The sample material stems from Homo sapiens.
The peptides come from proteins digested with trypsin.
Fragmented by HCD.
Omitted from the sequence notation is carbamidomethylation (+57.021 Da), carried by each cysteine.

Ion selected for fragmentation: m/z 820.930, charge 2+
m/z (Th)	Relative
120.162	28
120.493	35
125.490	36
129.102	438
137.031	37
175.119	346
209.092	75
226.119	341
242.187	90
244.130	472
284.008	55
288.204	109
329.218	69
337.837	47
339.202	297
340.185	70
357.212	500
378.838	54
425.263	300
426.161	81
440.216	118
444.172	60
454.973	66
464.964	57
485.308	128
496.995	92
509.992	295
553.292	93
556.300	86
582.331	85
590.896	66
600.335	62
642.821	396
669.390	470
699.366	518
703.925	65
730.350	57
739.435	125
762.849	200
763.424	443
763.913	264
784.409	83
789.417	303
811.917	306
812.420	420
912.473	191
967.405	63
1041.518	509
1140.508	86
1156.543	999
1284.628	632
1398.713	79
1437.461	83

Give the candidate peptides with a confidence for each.
DKIKDEQDLMHIR
Probability correct: 0.99
Close rivals: none in contention

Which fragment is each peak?
y9+	1156.543
y10+	1284.628
y11++	699.366
y8+	1041.518
b3+	357.212
b2+	244.130
y5+	669.390
precursor-NH3++	812.420
y10++	642.821
y1+	175.119
b2-H2O+	226.119
precursor-H2O++	811.917
y3+	425.263
b3-H2O+	339.202
y7+	912.473
b4+	485.308
y2+	288.204
internal-KI	242.187
y4+	556.300
b5-H2O+	582.331
y6+	784.409
b3-NH3+	340.185
a3+	329.218
b5+	600.335